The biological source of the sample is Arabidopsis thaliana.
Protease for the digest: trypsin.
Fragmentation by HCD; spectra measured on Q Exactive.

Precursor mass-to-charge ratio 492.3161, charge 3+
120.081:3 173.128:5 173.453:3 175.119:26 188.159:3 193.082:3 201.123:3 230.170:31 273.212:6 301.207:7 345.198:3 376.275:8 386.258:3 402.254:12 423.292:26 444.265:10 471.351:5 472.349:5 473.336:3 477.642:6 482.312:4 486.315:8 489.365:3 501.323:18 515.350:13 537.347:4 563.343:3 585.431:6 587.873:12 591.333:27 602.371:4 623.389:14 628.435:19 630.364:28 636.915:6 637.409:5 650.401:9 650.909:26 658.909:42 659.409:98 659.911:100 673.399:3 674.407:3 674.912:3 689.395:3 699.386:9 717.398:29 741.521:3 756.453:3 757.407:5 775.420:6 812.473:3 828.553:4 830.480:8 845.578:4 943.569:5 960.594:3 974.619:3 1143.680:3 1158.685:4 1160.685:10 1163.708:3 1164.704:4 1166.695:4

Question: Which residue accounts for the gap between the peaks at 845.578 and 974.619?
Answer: The peaks are 129.041 apart, matching glutamate (E) with residue mass 129.043.

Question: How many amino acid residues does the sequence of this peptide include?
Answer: Number of residues: 9.

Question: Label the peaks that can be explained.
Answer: 175.119 (y1), 230.170 (whole tag), 273.212 (a1), 301.207 (b1), 402.254 (b2), 423.292 (y5²⁺), 486.315 (precursor-H2O³⁺), 501.323 (b3), 515.350 (y2-NH3), 537.347 (y7²⁺), 587.873 (y8²⁺), 602.371 (a4), 628.435 (y3-NH3), 630.364 (b4), 650.909 (b8²⁺), 699.386 (b5-H2O), 717.398 (b5), 741.521 (y4-NH3), 812.473 (b6-H2O), 828.553 (y5-NH3), 830.480 (b6), 845.578 (y5), 943.569 (b7), 974.619 (y6)

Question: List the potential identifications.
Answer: (+229.16)-ATVESILK(+229.16)R
Match probability: 99%

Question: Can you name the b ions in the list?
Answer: b1, b2, b3, b4, b5, b6, b7 and b8.